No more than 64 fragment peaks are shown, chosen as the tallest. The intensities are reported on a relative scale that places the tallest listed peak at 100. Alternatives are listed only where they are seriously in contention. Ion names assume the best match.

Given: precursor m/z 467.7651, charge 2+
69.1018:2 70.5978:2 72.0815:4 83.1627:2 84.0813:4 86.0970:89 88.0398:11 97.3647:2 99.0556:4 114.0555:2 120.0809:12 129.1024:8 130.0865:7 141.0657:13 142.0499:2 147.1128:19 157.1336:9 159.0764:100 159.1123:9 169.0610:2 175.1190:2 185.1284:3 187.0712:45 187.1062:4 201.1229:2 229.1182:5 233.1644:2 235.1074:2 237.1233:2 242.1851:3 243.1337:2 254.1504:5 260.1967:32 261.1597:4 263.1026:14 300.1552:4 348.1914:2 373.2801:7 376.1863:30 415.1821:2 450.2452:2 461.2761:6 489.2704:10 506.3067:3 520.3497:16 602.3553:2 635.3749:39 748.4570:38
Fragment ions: 147.1128 [y1+], 260.1967 [y2+], 373.2801 [y3+], 520.3497 [y4+], 635.3749 [y5+], 748.4570 [y6+], 187.0712 [b2+], 300.1552 [b3+], 415.1821 [b4+], 129.1024 [y1-H2O+], 130.0865 [y1-NH3+], 242.1851 [y2-H2O+], 169.0610 [b2-H2O+], 88.0398 [a1+], 159.0764 [a2+], 157.1336 [int. AL-CO], 185.1284 [int. AL], 201.1229 [int. LD-CO], 229.1182 [int. LD], 233.1644 [int. FI-CO], 235.1074 [int. DF-CO], 261.1597 [int. FI], 263.1026 [int. DF], 376.1863 [int. LDF], 489.2704 [int. LDFI], 84.0813 [imm K-NH3], 86.0970 [imm L/I], 120.0809 [imm F]
Top candidate: DALDFILK (99%)
Modified residues: none | Explained intensity: 88% | Backbone bonds with an ion: 6 of 7 | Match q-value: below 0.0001 | Neutral mass: 933.516 Da | Stretches of unproven order: D1-A2

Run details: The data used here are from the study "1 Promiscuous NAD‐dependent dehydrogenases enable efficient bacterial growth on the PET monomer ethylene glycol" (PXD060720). The origin of the sample is Paracoccus denitrificans SD1. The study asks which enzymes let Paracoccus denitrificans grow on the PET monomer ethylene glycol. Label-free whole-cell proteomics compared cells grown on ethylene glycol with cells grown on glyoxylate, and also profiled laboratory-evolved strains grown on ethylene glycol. Recorded for this sample: material: cells. The digest was prepared with trypsin. Note that the data were acquired on Orbitrap Exploris 480 with HCD fragmentation.